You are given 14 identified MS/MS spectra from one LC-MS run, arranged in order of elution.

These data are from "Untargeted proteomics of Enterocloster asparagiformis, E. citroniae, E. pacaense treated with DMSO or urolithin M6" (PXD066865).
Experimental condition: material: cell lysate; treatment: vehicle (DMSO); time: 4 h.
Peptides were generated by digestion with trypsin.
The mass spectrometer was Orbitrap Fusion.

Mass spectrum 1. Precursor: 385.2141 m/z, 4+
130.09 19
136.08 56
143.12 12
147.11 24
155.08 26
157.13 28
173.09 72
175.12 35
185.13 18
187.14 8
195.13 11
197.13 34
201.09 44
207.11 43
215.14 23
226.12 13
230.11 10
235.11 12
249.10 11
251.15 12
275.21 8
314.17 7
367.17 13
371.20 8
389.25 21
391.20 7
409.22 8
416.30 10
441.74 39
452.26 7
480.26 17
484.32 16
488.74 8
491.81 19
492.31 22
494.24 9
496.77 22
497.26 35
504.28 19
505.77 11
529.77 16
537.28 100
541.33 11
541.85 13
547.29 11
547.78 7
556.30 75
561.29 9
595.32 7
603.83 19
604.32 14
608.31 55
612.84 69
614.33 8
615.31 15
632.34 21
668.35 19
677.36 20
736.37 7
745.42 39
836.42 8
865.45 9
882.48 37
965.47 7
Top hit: IAELTQHLQDNKK
Confidence: 0.99
Lower-ranked matches: -
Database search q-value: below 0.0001
Fragment assignments: 130.09 = y_1-17, 147.11 = y_1, 157.13 = a_2, 173.09 = AE-28 internal, 185.13 = b_2, 187.14 = LT-28 internal, 195.13 = y_3^2, 197.13 = LT-18 internal, 201.09 = AE internal, 215.14 = LT internal, 230.11 = TQ internal, 251.15 = HL internal, 275.21 = y_2, 314.17 = b_3, 367.17 = TQH internal, 371.20 = y_9^3, 389.25 = y_3, 441.74 = y_7^2, 480.26 = LTQH internal, 494.24 = HLQD internal, 496.77 = y_8-18^2, 497.26 = y_8-17^2, 504.28 = y_4, 505.77 = y_8^2, 547.29 = y_9-18^2, 547.78 = y_9-17^2, 556.30 = y_9^2, 603.83 = y_10-18^2, 604.32 = y_10-17^2, 612.84 = y_10^2, 614.33 = y_5-18, 615.31 = y_5-17, 632.34 = y_5, 668.35 = y_11-18^2, 677.36 = y_11^2, 745.42 = y_6, 865.45 = y_7-17, 882.48 = y_7

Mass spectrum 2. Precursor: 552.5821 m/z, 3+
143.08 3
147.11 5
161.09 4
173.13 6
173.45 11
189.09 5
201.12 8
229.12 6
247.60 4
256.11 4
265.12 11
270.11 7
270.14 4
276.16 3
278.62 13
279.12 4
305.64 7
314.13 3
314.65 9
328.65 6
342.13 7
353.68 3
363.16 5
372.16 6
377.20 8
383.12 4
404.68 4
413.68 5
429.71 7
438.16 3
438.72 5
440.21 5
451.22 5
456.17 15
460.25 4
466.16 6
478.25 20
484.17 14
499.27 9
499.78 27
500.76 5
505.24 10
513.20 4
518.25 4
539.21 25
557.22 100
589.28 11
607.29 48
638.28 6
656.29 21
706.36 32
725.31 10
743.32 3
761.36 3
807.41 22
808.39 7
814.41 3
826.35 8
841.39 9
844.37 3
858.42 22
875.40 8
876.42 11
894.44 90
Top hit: (ac)-M(ox)EENTVSTVETTEK
Confidence: 0.99
Lower-ranked matches: -
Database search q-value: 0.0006
Fragment assignments: 147.11 = y_1, 276.16 = y_2, 353.68 = y_6^2, 377.20 = y_3, 438.72 = y_8-18^2, 478.25 = y_4, 589.28 = y_5-18, 607.29 = y_5, 706.36 = y_6, 807.41 = y_7, 876.42 = y_8-18, 894.44 = y_8

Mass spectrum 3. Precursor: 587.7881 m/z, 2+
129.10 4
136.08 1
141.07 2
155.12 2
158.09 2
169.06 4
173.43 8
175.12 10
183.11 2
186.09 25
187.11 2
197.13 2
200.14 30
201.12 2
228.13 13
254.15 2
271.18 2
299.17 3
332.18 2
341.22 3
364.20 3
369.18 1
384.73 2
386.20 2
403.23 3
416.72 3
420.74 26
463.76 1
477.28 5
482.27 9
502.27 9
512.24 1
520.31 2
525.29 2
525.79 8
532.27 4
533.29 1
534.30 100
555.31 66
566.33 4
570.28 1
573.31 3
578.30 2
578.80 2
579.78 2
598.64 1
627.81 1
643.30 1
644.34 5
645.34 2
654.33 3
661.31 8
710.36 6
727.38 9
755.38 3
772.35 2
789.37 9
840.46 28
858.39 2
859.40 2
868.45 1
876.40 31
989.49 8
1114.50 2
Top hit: ANISQEELDR
Confidence: 0.99
Lower-ranked matches: -
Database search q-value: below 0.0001
Fragment assignments: 158.09 = a_2, 169.06 = b_2-17, 175.12 = y_1, 186.09 = b_2, 271.18 = a_3, 299.17 = b_3, 369.18 = b_4-17, 386.20 = b_4, 403.23 = y_3, 532.27 = y_4, 643.30 = b_6, 661.31 = y_5, 772.35 = b_7, 789.37 = y_6, 858.39 = y_7-18, 859.40 = y_7-18 M+1, 876.40 = y_7, 989.49 = y_8

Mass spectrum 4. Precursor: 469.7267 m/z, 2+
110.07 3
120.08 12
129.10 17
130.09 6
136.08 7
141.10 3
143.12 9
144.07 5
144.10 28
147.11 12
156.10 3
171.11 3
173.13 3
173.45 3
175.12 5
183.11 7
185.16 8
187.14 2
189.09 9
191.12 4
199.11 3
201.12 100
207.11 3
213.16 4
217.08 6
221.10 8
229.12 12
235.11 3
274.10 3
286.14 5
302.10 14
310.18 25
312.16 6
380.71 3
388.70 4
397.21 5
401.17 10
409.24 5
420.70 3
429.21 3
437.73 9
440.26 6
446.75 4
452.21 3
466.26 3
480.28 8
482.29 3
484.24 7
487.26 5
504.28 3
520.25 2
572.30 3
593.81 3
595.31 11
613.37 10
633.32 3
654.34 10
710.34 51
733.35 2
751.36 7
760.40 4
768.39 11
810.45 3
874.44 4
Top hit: DLDDAVYK
Confidence: 0.99
Lower-ranked matches: -
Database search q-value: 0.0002
Fragment assignments: 129.10 = y_1-18, 130.09 = y_1-17, 136.08 = immonium Y, 143.12 = AV-28 internal, 147.11 = y_1, 171.11 = AV internal, 201.12 = a_2, 229.12 = b_2, 286.14 = DAV internal, 302.10 = DDA internal, 310.18 = y_2, 401.17 = DDAV internal, 409.24 = y_3, 480.28 = y_4, 595.31 = y_5, 710.34 = y_6

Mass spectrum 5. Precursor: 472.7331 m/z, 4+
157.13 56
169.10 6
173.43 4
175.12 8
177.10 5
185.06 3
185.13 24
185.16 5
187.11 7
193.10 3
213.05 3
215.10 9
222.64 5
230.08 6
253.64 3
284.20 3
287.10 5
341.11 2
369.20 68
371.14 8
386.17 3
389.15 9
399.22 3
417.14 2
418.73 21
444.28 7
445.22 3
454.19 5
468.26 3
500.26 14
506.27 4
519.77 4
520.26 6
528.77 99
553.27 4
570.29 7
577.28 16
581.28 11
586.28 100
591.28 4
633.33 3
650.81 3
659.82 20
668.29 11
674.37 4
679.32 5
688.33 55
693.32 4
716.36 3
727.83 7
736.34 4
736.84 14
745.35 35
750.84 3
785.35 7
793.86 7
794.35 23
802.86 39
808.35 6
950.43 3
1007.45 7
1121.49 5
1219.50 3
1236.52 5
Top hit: ALVDNGFDGYVRPDHGR
Confidence: 0.99
Lower-ranked matches: -
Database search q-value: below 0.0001
Fragment assignments: 157.13 = a_2, 175.12 = y_1, 185.13 = b_2, 187.11 = VD-28 internal, 215.10 = VD internal, 230.08 = DN internal, 284.20 = b_3, 287.10 = DNG internal, 369.20 = y_3, 386.17 = VDNG internal, 399.22 = b_4, 418.73 = y_7^2, 468.26 = VRPD internal, 500.26 = y_8^2, 519.77 = y_9-18^2, 520.26 = y_9-17^2, 528.77 = y_9^2, 553.27 = b_6-17, 570.29 = b_6, 577.28 = y_10-18^2, 581.28 = y_5, 586.28 = y_10^2, 650.81 = y_11-18^2, 659.82 = y_11^2, 679.32 = y_12-18^2, 688.33 = y_12^2, 736.34 = y_13-18^2, 736.84 = y_13-17^2, 745.35 = y_13^2, 793.86 = y_14-18^2, 794.35 = y_14-17^2, 802.86 = y_14^2

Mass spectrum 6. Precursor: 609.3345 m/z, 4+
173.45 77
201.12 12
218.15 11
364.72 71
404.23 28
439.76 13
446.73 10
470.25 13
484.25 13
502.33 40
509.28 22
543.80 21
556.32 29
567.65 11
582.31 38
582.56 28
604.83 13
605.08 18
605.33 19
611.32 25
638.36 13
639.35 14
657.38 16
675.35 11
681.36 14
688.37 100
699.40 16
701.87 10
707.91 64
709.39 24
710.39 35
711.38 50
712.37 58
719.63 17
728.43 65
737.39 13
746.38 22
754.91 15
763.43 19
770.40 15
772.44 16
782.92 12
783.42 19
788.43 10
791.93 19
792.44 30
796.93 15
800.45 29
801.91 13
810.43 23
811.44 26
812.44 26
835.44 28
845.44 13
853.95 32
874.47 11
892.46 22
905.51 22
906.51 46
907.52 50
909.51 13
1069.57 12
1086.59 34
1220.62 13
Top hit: KIM(ox)LGEFGQTVKPFNPEVQKK
Confidence: 0.99
Lower-ranked matches: -
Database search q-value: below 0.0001
Fragment assignments: 201.12 = TV internal, 364.72 = y_6^2, 446.73 = b_8^2, 502.33 = y_4, 543.80 = y_9^2, 604.83 = p-18^4, 605.08 = p-17^4, 605.33 = p-17^4 M+1, 657.38 = y_11^2, 688.37 = b_6, 707.91 = y_12^2, 728.43 = y_6, 763.43 = y_13-17^2, 791.93 = y_14-17^2, 792.44 = y_14-17^2 M+1, 796.93 = b_14^2, 800.45 = y_14^2, 835.44 = b_7, 845.44 = b_15-17^2, 853.95 = b_15^2, 892.46 = b_8, 1069.57 = y_9-17, 1086.59 = y_9, 1220.62 = b_11

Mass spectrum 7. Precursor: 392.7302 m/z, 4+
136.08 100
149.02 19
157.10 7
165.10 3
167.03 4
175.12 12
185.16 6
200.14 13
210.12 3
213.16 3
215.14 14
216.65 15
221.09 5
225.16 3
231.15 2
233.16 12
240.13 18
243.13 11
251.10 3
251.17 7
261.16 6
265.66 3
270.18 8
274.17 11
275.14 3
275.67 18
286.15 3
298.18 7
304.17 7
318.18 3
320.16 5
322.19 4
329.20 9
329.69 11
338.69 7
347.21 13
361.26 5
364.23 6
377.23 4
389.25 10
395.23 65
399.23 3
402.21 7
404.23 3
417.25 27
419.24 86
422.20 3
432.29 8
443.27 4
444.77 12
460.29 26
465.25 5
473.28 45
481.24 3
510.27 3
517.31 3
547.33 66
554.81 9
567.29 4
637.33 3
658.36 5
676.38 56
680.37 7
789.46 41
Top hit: AKFIYGVLEKPFR
Confidence: 0.99
Lower-ranked matches: -
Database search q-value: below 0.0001
Fragment assignments: 136.08 = immonium Y, 157.10 = GV internal, 165.10 = b_3-18^2, 175.12 = y_1, 185.16 = VL-28 internal, 200.14 = b_2, 210.12 = y_3^2, 213.16 = VL internal, 215.14 = LE-28 internal, 221.09 = YG internal, 233.16 = FI-28 internal, 243.13 = LE internal, 261.16 = FI internal, 265.66 = y_4-17^2, 270.18 = GVL internal, 274.17 = y_4^2, 320.16 = YGV internal, 322.19 = y_2, 329.20 = b_3-18, 329.69 = y_5-18^2, 338.69 = y_5^2, 347.21 = b_3, 389.25 = KFI internal, 395.23 = y_6^2, 402.21 = y_3-17, 419.24 = y_3, 432.29 = a_4, 443.27 = b_4-17, 444.77 = y_7^2, 460.29 = b_4, 473.28 = y_8^2, 481.24 = FIYG internal, 547.33 = y_4, 554.81 = y_9^2, 658.36 = y_5-18, 676.38 = y_5, 680.37 = b_6, 789.46 = y_6

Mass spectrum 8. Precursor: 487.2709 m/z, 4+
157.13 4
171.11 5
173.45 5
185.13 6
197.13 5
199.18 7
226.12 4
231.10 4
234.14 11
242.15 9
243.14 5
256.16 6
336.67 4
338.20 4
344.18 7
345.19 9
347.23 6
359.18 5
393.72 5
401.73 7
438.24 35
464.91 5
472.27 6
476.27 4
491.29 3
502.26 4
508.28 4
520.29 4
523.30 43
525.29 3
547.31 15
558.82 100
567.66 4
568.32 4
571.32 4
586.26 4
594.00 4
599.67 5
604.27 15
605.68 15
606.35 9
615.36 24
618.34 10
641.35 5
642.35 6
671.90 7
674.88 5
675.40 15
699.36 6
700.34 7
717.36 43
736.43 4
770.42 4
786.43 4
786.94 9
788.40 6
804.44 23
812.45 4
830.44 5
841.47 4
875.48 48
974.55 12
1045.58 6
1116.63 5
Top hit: MNKTELIAAVAEKAELSK
Confidence: 0.99
Lower-ranked matches: -
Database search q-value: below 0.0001
Fragment assignments: 157.13 = IA-28 internal, 171.11 = AV internal, 185.13 = IA internal, 231.10 = TE internal, 234.14 = y_2, 242.15 = AAV internal, 243.14 = NK internal, 256.16 = IAA internal, 338.20 = y_6^2, 344.18 = TEL internal, 347.23 = y_3, 359.18 = b_6^2, 393.72 = y_7-18^2, 438.24 = y_8^2, 472.27 = KTEL internal, 476.27 = y_4, 523.30 = y_10^2, 547.31 = y_5, 558.82 = y_11^2, 567.66 = y_16^3, 586.26 = b_5-18, 604.27 = b_5, 605.68 = y_17^3, 606.35 = y_12-18^2, 615.36 = y_12^2, 671.90 = y_13^2, 675.40 = y_6, 700.34 = b_6-17, 717.36 = b_6, 736.43 = y_14^2, 786.94 = y_15^2, 804.44 = y_7, 830.44 = b_7, 875.48 = y_8, 974.55 = y_9, 1045.58 = y_10, 1116.63 = y_11

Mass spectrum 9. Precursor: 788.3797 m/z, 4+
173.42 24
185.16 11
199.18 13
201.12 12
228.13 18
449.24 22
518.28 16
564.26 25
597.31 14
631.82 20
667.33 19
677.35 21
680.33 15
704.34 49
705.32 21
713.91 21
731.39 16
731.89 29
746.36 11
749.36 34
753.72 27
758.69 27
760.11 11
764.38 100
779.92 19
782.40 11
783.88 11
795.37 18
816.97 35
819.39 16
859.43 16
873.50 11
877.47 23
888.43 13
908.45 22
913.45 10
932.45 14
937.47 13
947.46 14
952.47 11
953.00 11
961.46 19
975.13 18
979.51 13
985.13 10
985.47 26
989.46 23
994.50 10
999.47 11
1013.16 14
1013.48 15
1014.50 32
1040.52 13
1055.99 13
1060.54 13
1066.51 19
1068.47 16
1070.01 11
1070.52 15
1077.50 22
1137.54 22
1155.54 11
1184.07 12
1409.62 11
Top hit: INEEAKVFELGGHTFHEGDYISLDGSTGK
Confidence: 0.90
Lower-ranked matches: -
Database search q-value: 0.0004
Fragment assignments: 228.13 = b_2, 449.24 = y_5, 564.26 = y_6, 667.33 = b_6-18, 677.35 = y_7, 704.34 = b_19^3, 746.36 = y_8-18, 758.69 = b_20^3, 760.11 = y_28^4, 764.38 = y_8, 783.88 = p-18^4, 877.47 = y_9, 932.45 = y_17^2, 961.46 = b_17-17^2, 975.13 = y_27^3, 989.46 = y_19^2, 1013.16 = y_28^3, 1040.52 = y_10, 1055.99 = b_19^2, 1060.54 = b_9, 1137.54 = b_20^2, 1155.54 = y_11, 1184.07 = y_22^2

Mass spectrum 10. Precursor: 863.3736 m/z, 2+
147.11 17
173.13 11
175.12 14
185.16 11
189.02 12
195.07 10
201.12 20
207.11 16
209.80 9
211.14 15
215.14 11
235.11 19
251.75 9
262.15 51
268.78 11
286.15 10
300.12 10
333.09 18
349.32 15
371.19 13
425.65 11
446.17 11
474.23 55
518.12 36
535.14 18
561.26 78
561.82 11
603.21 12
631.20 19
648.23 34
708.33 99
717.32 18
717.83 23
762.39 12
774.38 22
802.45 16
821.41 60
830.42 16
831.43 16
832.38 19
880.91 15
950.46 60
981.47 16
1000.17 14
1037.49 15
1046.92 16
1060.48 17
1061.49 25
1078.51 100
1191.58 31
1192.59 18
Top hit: SDC[+58.0055]GNIQEIFSPDSR
Confidence: 0.90
Lower-ranked matches: -
Fragment assignments: 175.12 = y_1, 207.11 = FS-28 internal, 235.11 = FS internal, 262.15 = y_2, 300.12 = SPD internal, 333.09 = C[+58.0055]GN internal, 371.19 = IQE internal, 446.17 = C[+58.0055]GNI internal, 474.23 = y_4, 518.12 = b_5-17, 535.14 = b_5, 561.26 = y_5, 631.20 = b_6-17, 648.23 = b_6, 708.33 = y_6, 821.41 = y_7, 950.46 = y_8, 1061.49 = y_9-17, 1078.51 = y_9

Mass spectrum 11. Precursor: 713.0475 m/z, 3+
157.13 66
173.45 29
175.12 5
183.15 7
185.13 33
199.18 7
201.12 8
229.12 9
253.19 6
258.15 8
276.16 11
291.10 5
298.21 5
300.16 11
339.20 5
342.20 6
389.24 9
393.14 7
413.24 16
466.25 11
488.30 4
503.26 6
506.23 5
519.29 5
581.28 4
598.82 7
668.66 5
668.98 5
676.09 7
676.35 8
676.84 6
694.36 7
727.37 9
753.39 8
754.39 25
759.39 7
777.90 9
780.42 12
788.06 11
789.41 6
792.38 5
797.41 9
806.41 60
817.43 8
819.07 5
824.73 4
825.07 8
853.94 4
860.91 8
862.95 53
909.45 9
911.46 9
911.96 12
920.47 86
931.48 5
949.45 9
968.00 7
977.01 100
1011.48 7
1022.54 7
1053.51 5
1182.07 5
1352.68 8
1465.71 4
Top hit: ALIDLGTTSDKLEYEVIEK
Confidence: 0.99
Lower-ranked matches: -
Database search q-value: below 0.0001
Fragment assignments: 157.13 = a_2, 185.13 = b_2, 201.12 = ID-28 internal, 229.12 = ID internal, 258.15 = y_2-18, 276.16 = y_2, 298.21 = b_3, 342.20 = LID internal, 389.24 = y_3, 413.24 = b_4, 488.30 = y_4, 503.26 = y_8-17^2, 727.37 = y_12^2, 777.90 = y_13^2, 780.42 = y_6, 797.41 = y_14-18^2, 806.41 = y_14^2, 853.94 = y_15-18^2, 862.95 = y_15^2, 909.45 = y_7, 911.46 = y_16-18^2, 911.96 = y_16-18^2 M+1, 920.47 = y_16^2, 968.00 = y_17-18^2, 977.01 = y_17^2, 1022.54 = y_8

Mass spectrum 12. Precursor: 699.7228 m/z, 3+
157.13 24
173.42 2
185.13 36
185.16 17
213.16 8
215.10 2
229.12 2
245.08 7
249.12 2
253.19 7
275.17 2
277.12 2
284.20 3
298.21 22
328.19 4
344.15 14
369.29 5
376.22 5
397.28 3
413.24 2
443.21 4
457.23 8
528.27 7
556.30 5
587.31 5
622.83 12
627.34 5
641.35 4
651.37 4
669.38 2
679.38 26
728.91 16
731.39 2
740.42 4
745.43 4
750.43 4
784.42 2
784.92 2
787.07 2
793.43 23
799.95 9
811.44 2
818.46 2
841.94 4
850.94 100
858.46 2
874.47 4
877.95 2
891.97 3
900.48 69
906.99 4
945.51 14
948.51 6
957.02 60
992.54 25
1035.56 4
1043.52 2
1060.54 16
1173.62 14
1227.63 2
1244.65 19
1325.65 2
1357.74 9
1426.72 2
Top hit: LALVDEVIALDAENRVTQK
Confidence: 0.99
Lower-ranked matches: -
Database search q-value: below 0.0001
Fragment assignments: 157.13 = a_2, 185.13 = b_2, 185.16 = LV-28 internal, 213.16 = LV internal, 215.10 = VD internal, 229.12 = EV internal, 245.08 = DE internal, 275.17 = y_2, 284.20 = ALV internal, 298.21 = b_3, 328.19 = LVD internal, 344.15 = VDE internal, 369.29 = a_4, 376.22 = y_3, 397.28 = b_4, 413.24 = EVIA internal, 443.21 = VDEV internal, 457.23 = LVDE internal, 587.31 = y_10^2, 622.83 = y_11^2, 641.35 = b_6, 679.38 = y_12^2, 728.91 = y_13^2, 740.42 = b_7, 745.43 = y_6, 784.42 = y_14-18^2, 784.92 = y_14-17^2, 793.43 = y_14^2, 841.94 = y_15-18^2, 850.94 = y_15^2, 874.47 = y_7, 891.97 = y_16-17^2, 900.48 = y_16^2, 945.51 = y_8, 948.51 = y_17-17^2, 957.02 = y_17^2, 992.54 = y_18^2, 1043.52 = y_9-17, 1060.54 = y_9, 1173.62 = y_10, 1227.63 = y_11-17, 1244.65 = y_11, 1357.74 = y_12

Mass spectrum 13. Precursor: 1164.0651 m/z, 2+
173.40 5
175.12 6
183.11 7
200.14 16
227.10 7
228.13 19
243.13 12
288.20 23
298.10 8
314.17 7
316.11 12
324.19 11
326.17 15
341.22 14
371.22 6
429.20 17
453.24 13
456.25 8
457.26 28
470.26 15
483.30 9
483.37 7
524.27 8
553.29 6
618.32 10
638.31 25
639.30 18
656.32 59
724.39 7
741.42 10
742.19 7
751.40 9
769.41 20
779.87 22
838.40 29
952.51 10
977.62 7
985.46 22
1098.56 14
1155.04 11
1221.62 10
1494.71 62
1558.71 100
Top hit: QVIEADIPM(ox)SELFGYNTDLR
Confidence: 0.99
Lower-ranked matches: -
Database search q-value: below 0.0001
Fragment assignments: 175.12 = y_1, 200.14 = a_2, 228.13 = b_2, 243.13 = IE internal, 288.20 = y_2, 298.10 = EAD-18 internal, 316.11 = EAD internal, 324.19 = b_3-17, 326.17 = DIP internal, 341.22 = b_3, 429.20 = IEAD internal, 453.24 = b_4-17, 470.26 = b_4, 524.27 = b_5-17, 618.32 = y_5, 638.31 = b_6-18, 639.30 = b_6-17, 656.32 = b_6, 741.42 = a_7, 751.40 = b_7-18, 769.41 = b_7, 779.87 = y_13^2, 838.40 = y_7, 985.46 = y_8, 1098.56 = y_9, 1155.04 = p-18^2, 1494.71 = y_13-64, 1558.71 = y_13

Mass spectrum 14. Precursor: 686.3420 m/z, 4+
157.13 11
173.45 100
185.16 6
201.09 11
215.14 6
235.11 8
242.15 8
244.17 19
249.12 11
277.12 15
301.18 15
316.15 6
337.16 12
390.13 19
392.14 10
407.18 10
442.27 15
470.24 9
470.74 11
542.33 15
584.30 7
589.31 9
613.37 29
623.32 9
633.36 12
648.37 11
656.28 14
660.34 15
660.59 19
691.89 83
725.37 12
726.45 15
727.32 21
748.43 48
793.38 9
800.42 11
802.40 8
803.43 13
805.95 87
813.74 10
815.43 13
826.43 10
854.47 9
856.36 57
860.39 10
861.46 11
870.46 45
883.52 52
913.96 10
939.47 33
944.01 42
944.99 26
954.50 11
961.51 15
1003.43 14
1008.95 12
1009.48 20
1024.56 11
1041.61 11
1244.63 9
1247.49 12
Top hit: AHQFGDAEFEDISDRVAQLALQGPK
Confidence: 0.99
Lower-ranked matches: -
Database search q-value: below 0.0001
Fragment assignments: 201.09 = AE internal, 242.15 = QL internal, 244.17 = y_2, 249.12 = EF-28 internal, 277.12 = EF internal, 301.18 = y_3, 337.16 = b_3, 392.14 = FED internal, 542.33 = y_5, 613.37 = y_6, 648.37 = y_12^2, 656.28 = b_6, 691.89 = y_13^2, 726.45 = y_7, 727.32 = b_7, 748.43 = y_14^2, 805.95 = y_15^2, 856.36 = b_8, 861.46 = y_16-18^2, 870.46 = y_16^2, 944.01 = y_17^2, 1003.43 = b_9, 1008.95 = b_18^2, 1247.49 = b_11